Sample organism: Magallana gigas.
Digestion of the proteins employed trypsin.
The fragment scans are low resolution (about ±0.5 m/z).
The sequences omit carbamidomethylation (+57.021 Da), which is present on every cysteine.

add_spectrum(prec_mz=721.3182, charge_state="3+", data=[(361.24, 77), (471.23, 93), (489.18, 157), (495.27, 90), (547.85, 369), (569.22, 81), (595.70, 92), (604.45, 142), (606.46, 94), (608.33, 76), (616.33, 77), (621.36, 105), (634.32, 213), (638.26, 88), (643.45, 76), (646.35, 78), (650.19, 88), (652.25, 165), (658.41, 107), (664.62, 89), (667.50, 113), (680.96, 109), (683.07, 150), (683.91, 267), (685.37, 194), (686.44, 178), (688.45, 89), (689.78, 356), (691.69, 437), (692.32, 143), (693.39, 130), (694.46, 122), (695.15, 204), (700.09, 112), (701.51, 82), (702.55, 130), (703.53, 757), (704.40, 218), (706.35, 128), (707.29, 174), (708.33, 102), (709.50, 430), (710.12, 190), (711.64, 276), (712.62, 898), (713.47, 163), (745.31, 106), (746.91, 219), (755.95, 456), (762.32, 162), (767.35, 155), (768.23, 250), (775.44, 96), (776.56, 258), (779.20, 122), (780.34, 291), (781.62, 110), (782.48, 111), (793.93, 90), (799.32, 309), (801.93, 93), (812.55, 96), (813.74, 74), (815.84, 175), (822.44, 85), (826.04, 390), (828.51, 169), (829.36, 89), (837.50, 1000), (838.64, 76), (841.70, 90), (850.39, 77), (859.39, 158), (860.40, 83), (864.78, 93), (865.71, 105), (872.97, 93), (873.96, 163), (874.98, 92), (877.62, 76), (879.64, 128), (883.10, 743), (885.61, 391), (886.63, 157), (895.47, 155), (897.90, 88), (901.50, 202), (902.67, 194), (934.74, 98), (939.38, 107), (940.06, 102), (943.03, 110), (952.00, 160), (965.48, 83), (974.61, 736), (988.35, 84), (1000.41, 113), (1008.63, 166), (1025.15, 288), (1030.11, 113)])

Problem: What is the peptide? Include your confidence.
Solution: GSDTGAYQCM[Oxidation]SENSEGVLLK
Chance of being right: 99%
Alternatives: -

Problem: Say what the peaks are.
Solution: [(361.24, "b4"), (489.18, "b6"), (643.45, "b12-H2O²⁺"), (652.25, "b7 or b12²⁺"), (658.41, "y6"), (691.69, "y12²⁺"), (709.50, "b13²⁺"), (745.31, "y7"), (755.95, "y13²⁺"), (780.34, "b8"), (837.50, "y14²⁺"), (859.39, "y8"), (860.40, "y8 iso1"), (872.97, "y15²⁺"), (895.47, "b17²⁺"), (901.50, "y16²⁺"), (952.00, "y17²⁺ or b18²⁺"), (1008.63, "b19²⁺")]

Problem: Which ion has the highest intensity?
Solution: m/z: 837.50 | Ion: y14²⁺ | Description: the last 14 residues (YQCMSENSEGVLLK), charge 2+

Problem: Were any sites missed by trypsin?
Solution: None.